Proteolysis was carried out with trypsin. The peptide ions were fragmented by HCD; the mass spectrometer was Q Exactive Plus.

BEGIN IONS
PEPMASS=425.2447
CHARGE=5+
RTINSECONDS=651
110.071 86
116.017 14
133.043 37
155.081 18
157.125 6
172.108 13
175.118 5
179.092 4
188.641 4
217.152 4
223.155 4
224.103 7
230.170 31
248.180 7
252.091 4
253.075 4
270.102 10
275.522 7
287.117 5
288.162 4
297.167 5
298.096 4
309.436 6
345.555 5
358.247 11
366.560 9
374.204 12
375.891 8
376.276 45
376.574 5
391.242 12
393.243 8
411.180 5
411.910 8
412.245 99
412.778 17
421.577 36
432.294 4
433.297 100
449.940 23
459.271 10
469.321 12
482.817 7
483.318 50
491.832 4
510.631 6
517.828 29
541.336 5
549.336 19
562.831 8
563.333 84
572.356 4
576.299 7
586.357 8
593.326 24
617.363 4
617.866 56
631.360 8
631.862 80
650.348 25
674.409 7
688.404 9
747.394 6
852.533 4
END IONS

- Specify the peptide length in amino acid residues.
  It contains 12 residues.

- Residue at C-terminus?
  That is lysine (K).

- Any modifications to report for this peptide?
  Yes, this peptide carries a TMT 6/10/11-plex tag on the N-terminus, a TMT 6/10/11-plex tag on K1, carbamidomethylation on C5, carbamidomethylation on C10 and a TMT 6/10/11-plex tag on K12.

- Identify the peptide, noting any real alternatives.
  (+229.16)-K(+229.16)QHIC(+57.02)HIPGC(+57.02)GK(+229.16) (secure, 99%)

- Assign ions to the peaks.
  110.071  Imm-H
133.043  Imm-C(cam)
155.081  int(PG)
188.641  y1++
217.152  y2++
230.170  whole tag
270.102  int(C(+57.02)H-CO)
297.167  y3++
298.096  int(C(+57.02)H)
358.247  b2++
374.204  y5++
375.891  b5+++
376.276  y1
411.180  int(HIC(+57.02))
421.577  b6+++
433.297  y2
459.271  b7+++
483.318  b4++
510.631  b9+++
563.333  b5++
576.299  y3-NH3
593.326  y3
631.862  b6++
650.348  y4
688.404  b7++

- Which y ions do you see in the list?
  y1, y2, y3, y4 and y5.

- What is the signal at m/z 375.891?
  You are looking at b5+++ at m/z 375.891, which corresponds to the first 5 residues (KQHIC), charge 3+.